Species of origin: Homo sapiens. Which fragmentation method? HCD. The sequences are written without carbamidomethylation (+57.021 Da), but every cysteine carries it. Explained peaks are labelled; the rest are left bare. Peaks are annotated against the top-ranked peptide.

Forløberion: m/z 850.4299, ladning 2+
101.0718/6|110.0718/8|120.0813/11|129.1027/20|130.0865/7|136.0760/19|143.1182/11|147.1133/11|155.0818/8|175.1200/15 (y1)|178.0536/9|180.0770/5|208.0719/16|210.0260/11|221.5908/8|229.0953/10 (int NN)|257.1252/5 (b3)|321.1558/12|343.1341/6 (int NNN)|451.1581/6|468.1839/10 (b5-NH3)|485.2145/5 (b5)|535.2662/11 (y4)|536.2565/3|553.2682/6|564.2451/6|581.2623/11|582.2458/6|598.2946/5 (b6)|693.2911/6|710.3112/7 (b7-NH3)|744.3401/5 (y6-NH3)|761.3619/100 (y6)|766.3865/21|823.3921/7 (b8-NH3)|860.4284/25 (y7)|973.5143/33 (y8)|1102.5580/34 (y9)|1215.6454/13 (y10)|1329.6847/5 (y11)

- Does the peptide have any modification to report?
  Negative.

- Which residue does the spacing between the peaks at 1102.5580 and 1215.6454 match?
  The gap equals 113.0874 and corresponds to leucine or isoleucine (L/I), which has a residue mass of 113.0841.

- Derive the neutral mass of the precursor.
  In daltons, 1698.845, from (m/z − 1.00728) × 2.

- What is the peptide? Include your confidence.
  AANNNLELVPESLCR
Estimated probability: 99%

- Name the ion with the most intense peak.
  The identity of the m/z 761.3619 peak is y6: the last 6 residues (PESLCR), charge 1+.

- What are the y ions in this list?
  y1, y4, y6, y7, y8, y9, y10 and y11.